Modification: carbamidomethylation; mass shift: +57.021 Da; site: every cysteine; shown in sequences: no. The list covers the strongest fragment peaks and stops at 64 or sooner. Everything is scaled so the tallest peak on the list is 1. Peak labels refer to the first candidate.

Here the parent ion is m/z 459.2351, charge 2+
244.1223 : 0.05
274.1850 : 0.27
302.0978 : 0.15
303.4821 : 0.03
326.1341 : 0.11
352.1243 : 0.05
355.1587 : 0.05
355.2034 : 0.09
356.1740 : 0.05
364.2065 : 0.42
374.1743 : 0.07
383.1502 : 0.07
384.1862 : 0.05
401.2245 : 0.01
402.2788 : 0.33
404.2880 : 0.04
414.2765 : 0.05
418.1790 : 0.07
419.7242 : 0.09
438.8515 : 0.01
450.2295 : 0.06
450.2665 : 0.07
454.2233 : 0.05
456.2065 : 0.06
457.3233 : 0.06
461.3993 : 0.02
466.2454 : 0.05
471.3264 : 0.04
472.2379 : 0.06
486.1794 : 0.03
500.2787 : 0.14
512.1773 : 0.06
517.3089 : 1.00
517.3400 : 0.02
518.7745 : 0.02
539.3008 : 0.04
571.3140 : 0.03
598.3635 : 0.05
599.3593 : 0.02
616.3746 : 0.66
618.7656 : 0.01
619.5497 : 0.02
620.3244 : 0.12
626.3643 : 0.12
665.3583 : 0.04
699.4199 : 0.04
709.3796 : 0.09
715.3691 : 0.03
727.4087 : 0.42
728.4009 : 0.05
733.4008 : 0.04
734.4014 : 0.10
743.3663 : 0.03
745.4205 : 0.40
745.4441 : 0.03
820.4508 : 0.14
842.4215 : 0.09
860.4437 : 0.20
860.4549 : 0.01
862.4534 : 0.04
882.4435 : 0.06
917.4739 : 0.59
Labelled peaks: y2 +VR 274.19, y3 +K 402.28, y4 +D 517.31, y5 +V 616.37, y6 +E 745.42, y7 +D 860.44, b3 +GDE 302.10, b7 743.37, y4-NH3 500.28, y5-H2O 598.36, y5-NH3 599.36, y6-H2O 727.41, y6-NH3 728.40, y6-H2O++ 364.21, y7-H2O 842.42, b4-H2O 383.15, parent-H2O++ 450.23, int(EVDK) 472.24
Sequence: GDEVDKVR
Confidence in the match: confident
Also possible: none
PTMs: none; Precursor error: -6.3 ppm; Explained intensity: 61%; Bonds covered: 7 of 7; Source protein: Phosphate acetyltransferase (SAMN05444388_10446, A0A1M5M4L0); Protein positions: 583-590; Residues the ladder does not order: none

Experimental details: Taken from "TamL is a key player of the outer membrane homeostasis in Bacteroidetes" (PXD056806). Origin (species): Flavobacterium johnsoniae. Proteins were digested with trypsin. The measurements were made on timsTOF Pro.